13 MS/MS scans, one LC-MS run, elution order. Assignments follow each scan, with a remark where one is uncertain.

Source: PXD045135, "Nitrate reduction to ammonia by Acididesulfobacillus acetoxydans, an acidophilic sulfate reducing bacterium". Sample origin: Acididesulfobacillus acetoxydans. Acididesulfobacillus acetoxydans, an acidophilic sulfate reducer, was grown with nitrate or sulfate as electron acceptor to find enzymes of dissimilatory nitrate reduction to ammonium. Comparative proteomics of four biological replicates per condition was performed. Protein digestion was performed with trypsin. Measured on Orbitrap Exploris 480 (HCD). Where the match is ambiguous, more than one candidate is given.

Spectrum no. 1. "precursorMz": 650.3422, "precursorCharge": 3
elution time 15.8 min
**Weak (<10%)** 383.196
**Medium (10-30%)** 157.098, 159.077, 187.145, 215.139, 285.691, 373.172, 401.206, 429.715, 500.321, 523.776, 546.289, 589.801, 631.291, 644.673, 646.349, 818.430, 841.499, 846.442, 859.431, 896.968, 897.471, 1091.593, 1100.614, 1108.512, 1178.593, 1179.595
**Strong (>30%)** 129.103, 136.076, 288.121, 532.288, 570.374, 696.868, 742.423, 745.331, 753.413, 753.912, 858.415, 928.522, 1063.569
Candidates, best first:
1. M[Oxidation]RPTENIYSVGDPGKIR (low, 40%)
2. GVTGEITIDPNTHNPQKK (very low, 30%)
Matched peaks for the leading candidate: 136.08 (imm Y) | 285.69 (y5²⁺) | 373.17 (b6²⁺) | 429.72 (b7²⁺) | 546.29 (y10²⁺) | 570.37 (y5) | 631.29 (b5) | 742.42 (y7) | 745.33 (b6) | 841.50 (y8) | 858.42 (b7) | 928.52 (y9) | 1091.59 (y10) | 1108.51 (b9)

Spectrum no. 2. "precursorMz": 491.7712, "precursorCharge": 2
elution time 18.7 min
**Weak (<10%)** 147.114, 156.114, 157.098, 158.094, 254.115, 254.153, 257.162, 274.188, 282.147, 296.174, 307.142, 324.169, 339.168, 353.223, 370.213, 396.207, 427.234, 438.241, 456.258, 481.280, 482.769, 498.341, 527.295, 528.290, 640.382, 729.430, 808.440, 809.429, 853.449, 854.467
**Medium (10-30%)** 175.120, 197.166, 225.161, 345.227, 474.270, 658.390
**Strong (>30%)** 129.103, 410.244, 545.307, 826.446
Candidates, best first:
1. GVN[Ammonia-loss]ALAEAVR (fairly high, 90%)
Modified residues: ammonia loss on N3; Formula: C42H71N13O14; Cleavages seen: 8 of 9; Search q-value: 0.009; Species: Acididesulfobacillus acetoxydans
Matched peaks: 129.10 (a2) | 157.10 (b2) | 158.09 (y1-NH3) | 175.12 (y1) | 254.12 (b3) | 257.16 (y2-NH3) | 274.19 (y2) | 282.15 (internal N[Ammonia-loss]AL) | 307.14 (b4-H2O) | 345.23 (y3) | 410.24 (a5) | 438.24 (b5) | 456.26 (y4-H2O) | 474.27 (y4) | 482.77 (precursor-H2O²⁺) | 527.30 (y5-H2O) | 545.31 (y5) | 640.38 (y6-H2O) | 658.39 (y6) | 729.43 (y7) | 808.44 (y8-H2O) | 826.45 (y8)

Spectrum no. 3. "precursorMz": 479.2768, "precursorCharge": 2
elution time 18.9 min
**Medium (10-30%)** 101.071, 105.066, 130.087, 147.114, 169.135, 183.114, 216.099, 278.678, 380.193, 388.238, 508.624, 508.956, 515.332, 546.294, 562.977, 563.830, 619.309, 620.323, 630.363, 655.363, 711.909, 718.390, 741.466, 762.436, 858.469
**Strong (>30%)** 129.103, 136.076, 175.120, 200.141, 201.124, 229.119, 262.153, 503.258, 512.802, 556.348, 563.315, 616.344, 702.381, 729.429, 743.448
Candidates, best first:
1. VEIIDNVR (high, 99%)
Modified residues: none; Formula: C41H72N12O14; Cleavages seen: 5 of 7; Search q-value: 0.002; Species: Acididesulfobacillus acetoxydans
Matched peaks: 175.12 (y1) | 201.12 (a2) | 229.12 (b2) | 503.26 (y4) | 616.34 (y5) | 729.43 (y6) | 858.47 (y7)

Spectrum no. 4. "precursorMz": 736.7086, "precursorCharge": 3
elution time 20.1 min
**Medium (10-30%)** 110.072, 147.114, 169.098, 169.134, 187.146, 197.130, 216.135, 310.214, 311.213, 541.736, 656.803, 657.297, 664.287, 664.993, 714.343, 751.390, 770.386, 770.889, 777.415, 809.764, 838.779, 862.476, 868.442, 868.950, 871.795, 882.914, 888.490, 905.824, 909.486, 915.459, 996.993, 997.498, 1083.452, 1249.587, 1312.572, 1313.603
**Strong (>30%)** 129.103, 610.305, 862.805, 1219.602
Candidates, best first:
1. TLYGAAEGHLPDAIRGSEHGR isolated at M+1 (low, 60%)
Matched peaks: 110.07 (imm H) | 187.15 (a2) | 197.13 (b2-H2O) | 664.99 (y19³⁺) | 751.39 (y14²⁺) | 915.46 (y18²⁺) | 996.99 (y19²⁺) | 997.50 (y19²⁺ isotope)

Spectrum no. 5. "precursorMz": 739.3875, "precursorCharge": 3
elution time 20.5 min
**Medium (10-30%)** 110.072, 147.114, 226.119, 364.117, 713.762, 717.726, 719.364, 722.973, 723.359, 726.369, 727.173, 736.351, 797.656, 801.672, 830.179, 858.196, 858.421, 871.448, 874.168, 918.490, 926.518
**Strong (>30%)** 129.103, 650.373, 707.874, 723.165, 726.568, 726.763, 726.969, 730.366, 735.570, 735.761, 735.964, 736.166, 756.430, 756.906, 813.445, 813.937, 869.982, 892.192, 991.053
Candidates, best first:
1. SM[Oxidation]ELLNPDVRKEVLTGQNR isolated at M+1 (fairly high, 85%)
Modified residues: oxidation on M2; Formula: C92H159N29O32S; Cleavages seen: 7 of 18; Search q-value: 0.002; Species: Acididesulfobacillus acetoxydans
Matched peaks: 364.12 (b3) | 650.37 (y11²⁺) | 717.73 (precursor-CH4SO³⁺) | 756.43 (y13²⁺) | 813.45 (y14²⁺) | 869.98 (y15²⁺) | 871.45 (b15²⁺) | 926.52 (y16²⁺) | 991.05 (y17²⁺)

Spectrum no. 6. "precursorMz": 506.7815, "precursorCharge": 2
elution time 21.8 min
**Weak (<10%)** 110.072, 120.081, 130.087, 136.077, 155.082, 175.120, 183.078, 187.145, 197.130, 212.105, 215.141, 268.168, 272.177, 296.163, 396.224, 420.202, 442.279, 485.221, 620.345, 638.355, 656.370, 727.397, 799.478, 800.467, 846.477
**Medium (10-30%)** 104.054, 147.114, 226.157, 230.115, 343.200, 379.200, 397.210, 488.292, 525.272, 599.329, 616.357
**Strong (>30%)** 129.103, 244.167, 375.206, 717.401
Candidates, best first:
1. [Glu->pyro-Glu]-EALTQIMPK (medium, 75%)
Matched peaks: 104.05 (imm M) | 129.10 (y1-H2O) | 130.09 (y1-NH3) | 147.11 (y1) | 155.08 (a2) | 183.08 (b2) | 187.15 (internal LT-CO) | 197.13 (internal LT-H2O) | 212.11 (internal TQ-H2O) | 215.14 (internal LT) | 226.16 (y2-H2O) | 230.12 (internal TQ) | 244.17 (y2) | 268.17 (a3) | 296.16 (b3) | 343.20 (internal LTQ) | 375.21 (y3) | 379.20 (b4-H2O) | 397.21 (b4) | 488.29 (y4) | 525.27 (b5) | 599.33 (y5-NH3) | 616.36 (y5) | 620.35 (b6-H2O) | 638.36 (b6) | 717.40 (y6)

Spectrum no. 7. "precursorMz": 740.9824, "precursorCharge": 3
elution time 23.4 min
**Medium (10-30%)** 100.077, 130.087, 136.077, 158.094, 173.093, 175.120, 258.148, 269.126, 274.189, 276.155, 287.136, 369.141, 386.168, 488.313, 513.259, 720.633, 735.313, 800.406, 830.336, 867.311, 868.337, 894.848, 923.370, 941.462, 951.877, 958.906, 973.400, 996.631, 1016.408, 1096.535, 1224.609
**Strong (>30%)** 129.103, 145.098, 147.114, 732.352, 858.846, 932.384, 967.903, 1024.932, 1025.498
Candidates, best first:
1. ATNAFGENYMETHNDVLEK plus a calcium ion in place of two protons (+37.947 Da), site not determined (low, 40%)
Matched peaks: 129.10 (y1-H2O) | 130.09 (y1-NH3) | 136.08 (imm Y) | 145.10 (a2) | 147.11 (y1) | 173.09 (b2) | 258.15 (y2-H2O) | 269.13 (b3-H2O) | 276.16 (y2) | 287.14 (b3) | 488.31 (y4) | 735.31 (precursor-NH3³⁺) | 830.34 (y13²⁺) | 858.85 (y14²⁺) | 867.31 (b15²⁺) | 923.37 (y15-H2O²⁺) | 932.38 (y15²⁺) | 958.91 (y16-H2O²⁺) | 967.90 (y16²⁺) | 973.40 (b17²⁺) | 1016.41 (y17-NH3²⁺) | 1024.93 (y17²⁺)

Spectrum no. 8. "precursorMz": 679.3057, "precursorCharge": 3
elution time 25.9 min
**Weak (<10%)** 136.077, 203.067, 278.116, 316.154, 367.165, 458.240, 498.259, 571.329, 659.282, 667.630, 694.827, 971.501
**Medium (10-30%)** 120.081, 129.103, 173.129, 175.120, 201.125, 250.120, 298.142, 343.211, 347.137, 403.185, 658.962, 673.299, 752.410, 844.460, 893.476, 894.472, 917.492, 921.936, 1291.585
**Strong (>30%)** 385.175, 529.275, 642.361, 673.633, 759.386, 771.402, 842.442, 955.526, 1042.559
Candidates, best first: not identified

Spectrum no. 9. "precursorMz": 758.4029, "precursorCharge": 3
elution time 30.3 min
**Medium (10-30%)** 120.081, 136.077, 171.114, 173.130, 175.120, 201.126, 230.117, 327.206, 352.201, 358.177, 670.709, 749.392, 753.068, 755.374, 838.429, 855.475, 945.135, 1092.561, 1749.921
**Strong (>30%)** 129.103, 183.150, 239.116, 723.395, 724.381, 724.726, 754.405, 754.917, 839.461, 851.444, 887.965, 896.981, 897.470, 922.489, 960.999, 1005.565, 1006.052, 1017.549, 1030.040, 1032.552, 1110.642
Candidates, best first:
1. THLQDAVPIRLGQEFSAYAR isolated at M+1 (fairly high, 90%)
Modified residues: none; Formula: C101H158N30O30; Cleavages seen: 6 of 19; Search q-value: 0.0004; Species: Acididesulfobacillus acetoxydans
Matched peaks: 120.08 (imm F) | 136.08 (imm Y) | 175.12 (y1) | 239.12 (b2) | 352.20 (b3) | 754.41 (y13²⁺) | 839.46 (y15²⁺) | 887.97 (b16-H2O²⁺) | 896.98 (b16²⁺) | 961.00 (y17²⁺) | 1017.55 (y18²⁺)

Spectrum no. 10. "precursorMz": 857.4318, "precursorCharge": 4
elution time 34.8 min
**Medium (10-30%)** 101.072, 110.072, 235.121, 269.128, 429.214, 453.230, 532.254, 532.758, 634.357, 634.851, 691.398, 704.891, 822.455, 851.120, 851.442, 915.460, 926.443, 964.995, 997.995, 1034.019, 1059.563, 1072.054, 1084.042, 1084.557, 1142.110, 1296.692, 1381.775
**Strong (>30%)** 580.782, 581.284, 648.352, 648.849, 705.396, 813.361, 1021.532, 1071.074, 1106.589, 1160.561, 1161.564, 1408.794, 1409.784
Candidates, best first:
1. NMASLTIGLGPGFTAGEDVDQVVETNRGHNLGR isolated at M+1 (low, 40%)
Matched peaks: 101.07 (imm Q) | 110.07 (imm H) | 998.00 (y18²⁺) | 1084.04 (y20²⁺)

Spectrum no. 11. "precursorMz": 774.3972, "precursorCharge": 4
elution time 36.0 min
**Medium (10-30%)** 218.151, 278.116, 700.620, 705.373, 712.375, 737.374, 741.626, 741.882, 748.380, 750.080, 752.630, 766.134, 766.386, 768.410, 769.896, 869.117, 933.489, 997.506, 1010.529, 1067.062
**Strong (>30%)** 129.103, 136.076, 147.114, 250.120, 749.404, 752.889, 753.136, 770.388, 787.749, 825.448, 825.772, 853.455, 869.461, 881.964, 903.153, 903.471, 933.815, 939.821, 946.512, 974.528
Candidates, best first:
1. NYQ[Ammonia-loss]TMLDLNAGKGPVYMRTEEAIANLAK (very low, 30%)
2. NYQTMLDLN[Ammonia-loss]AGKGPVYMRTEEAIANLAK (very low, 5%)
Matched peaks for the leading candidate: 129.10 (y1-H2O) | 136.08 (imm Y) | 147.11 (y1) | 218.15 (y2) | 250.12 (a2) | 278.12 (b2) | 748.38 (internal PVYMRT) | 749.40 (y21³⁺) | 769.90 (precursor-H2O⁴⁺) | 787.75 (y22³⁺) | 825.45 (y23³⁺) | 853.46 (y15²⁺) | 869.12 (y24³⁺) | 881.96 (y16²⁺) | 939.82 (y26³⁺) | 974.53 (y18²⁺) | 1067.06 (y20²⁺)

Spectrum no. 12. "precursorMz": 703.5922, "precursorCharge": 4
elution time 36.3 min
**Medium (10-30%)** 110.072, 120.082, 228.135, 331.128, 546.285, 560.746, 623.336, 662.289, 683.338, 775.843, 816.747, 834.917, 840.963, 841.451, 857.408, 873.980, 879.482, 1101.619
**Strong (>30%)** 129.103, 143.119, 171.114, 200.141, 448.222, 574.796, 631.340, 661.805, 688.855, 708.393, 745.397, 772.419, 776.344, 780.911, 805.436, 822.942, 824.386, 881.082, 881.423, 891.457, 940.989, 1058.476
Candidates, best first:
1. AVAVSDIPAEEMALDIGPASAERFASR with a calcium ion in place of two protons (+37.947 Da); the site is not settled (low, 40%)
Matched peaks: 120.08 (imm F) | 143.12 (a2) | 171.11 (b2) | 546.29 (y10²⁺) | 574.80 (y11²⁺) | 631.34 (y12²⁺) | 688.86 (y13²⁺) | 745.40 (y14²⁺) | 780.91 (y15²⁺) | 824.39 (y23³⁺) | 857.41 (y24³⁺) | 881.08 (y25³⁺) | 881.42 (y25³⁺ isotope)

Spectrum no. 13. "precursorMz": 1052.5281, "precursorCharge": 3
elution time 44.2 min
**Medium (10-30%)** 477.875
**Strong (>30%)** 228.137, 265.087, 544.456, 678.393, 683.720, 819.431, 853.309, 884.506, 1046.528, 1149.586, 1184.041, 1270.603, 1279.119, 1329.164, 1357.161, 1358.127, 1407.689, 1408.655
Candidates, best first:
1. AGVLTGVQMDTLTDDELTDRVMDVAVYAR isolated at M+1 (low, 60%)
Matched peaks: 228.14 (b3) | 819.43 (y14²⁺) | 1046.53 (precursor-NH3³⁺) | 1270.60 (y22-NH3²⁺) | 1279.12 (y22²⁺) | 1357.16 (y24²⁺) | 1407.69 (y25²⁺)